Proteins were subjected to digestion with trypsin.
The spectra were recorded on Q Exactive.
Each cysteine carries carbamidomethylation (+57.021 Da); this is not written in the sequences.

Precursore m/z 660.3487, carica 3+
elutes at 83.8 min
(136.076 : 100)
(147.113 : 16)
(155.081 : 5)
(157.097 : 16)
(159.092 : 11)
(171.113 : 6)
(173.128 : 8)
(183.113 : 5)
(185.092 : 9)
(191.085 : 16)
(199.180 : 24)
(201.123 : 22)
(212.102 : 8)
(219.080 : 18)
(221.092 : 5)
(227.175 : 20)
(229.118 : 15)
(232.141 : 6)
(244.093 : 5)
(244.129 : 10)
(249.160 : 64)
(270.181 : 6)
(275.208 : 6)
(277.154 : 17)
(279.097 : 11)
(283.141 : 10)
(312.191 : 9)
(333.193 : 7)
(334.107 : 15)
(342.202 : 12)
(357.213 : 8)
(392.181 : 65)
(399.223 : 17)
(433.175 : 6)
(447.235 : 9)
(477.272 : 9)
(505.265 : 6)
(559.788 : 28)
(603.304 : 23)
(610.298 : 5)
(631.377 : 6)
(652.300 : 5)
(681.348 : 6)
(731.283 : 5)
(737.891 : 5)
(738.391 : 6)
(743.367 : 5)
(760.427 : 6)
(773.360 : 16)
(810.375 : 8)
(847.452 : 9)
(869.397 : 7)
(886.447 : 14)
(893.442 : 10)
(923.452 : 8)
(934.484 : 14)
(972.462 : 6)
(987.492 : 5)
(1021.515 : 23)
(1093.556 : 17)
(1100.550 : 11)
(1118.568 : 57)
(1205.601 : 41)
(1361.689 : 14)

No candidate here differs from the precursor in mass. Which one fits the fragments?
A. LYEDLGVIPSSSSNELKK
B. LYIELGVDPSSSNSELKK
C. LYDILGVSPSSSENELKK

The peptide is LYDILGVSPSSSENELKK (C). Number of matched b and y ions: 4 for A, 3 for B and 17 for C.

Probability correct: 0.99
Assigned peaks: imm(Y) = 136.076, y1 = 147.113, GV internal = 157.097, LG internal = 171.113, SP internal = 185.092, IL-28 internal = 199.180, DI-28 internal = 201.123, IL internal = 227.175, DI internal = 229.118, EN internal = 244.093, GVS internal = 244.129, a2 = 249.160, LGV internal = 270.181, y2 = 275.208, b2 = 277.154, YD internal = 279.097, DIL internal = 342.202, LGVS internal = 357.213, b3 = 392.181, DILG internal = 399.223, a4 = 477.272, b4 = 505.265, y10^2 = 559.788, y11^2 = 603.304, y5 = 631.377, y13^2 = 681.348, y14^2 = 737.891, y14^2+i = 738.391, y6 = 760.427, y7 = 847.452, y8 = 934.484, y9 = 1021.515, y10-18 = 1100.550, y10 = 1118.568, y11 = 1205.601, y13 = 1361.689